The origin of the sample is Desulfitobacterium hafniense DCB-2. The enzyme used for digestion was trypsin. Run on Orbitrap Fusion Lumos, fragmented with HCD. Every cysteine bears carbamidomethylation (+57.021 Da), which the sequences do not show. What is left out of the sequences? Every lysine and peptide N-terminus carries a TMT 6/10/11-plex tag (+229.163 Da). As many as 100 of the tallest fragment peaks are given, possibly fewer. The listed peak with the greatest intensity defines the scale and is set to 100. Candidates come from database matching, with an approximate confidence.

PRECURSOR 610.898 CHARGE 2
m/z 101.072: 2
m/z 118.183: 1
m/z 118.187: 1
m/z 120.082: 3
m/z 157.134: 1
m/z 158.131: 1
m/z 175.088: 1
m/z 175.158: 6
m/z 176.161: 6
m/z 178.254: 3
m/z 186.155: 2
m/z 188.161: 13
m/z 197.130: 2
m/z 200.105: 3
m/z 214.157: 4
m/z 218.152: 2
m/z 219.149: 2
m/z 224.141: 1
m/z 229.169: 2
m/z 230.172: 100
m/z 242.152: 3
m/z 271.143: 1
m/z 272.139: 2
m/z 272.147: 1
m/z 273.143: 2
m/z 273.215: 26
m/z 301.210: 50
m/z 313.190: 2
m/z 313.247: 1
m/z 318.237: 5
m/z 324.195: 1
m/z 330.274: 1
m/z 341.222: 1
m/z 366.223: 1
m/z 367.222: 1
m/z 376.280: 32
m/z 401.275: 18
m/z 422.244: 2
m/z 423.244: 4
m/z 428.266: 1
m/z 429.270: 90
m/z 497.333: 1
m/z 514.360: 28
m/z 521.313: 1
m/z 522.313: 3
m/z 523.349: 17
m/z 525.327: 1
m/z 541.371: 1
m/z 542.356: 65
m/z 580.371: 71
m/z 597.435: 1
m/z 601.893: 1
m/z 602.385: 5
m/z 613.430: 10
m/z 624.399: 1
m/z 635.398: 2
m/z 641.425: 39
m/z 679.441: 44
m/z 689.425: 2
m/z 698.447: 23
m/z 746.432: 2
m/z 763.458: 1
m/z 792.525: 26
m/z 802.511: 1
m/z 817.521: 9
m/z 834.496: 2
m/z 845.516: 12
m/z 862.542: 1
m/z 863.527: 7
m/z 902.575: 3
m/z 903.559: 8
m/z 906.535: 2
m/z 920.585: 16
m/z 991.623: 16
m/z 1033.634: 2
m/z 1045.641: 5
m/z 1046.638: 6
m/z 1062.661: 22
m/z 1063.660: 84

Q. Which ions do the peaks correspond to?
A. y1 = 376.280, y2 = 523.349, y3 = 580.371, y4 = 679.441, y5 = 792.525, y6 = 920.585, b1 = 301.210, b2 = 429.270, b3 = 542.356, b4 = 641.425, b5 = 698.447, b6 = 845.516, y6-NH3 = 903.559, b3-NH3 = 525.327, b4-NH3 = 624.399, a1 = 273.215, a2 = 401.275, a3 = 514.360, a4 = 613.430, a6 = 817.521, precursor-H2O²⁺ = 601.893, precursor-NH3²⁺ = 602.385, internal QL-CO = 214.157, internal QL = 242.152, internal QLV = 341.222, imm(Q) = 101.072, imm(F) = 120.082, tag ion = 230.172

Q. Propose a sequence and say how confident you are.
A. {"AQLVGFK": "99%"}

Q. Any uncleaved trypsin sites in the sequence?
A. The peptide contains none.

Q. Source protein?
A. Major facilitator superfamily MFS_1 (Dhaf_0704, B8FVY2), residues 133 to 139.

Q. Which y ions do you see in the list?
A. y1, y2, y3, y4, y5 and y6.

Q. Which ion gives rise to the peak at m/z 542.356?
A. The annotation at m/z 542.356 is b3, which stands for the first 3 residues (AQL), charge 1+.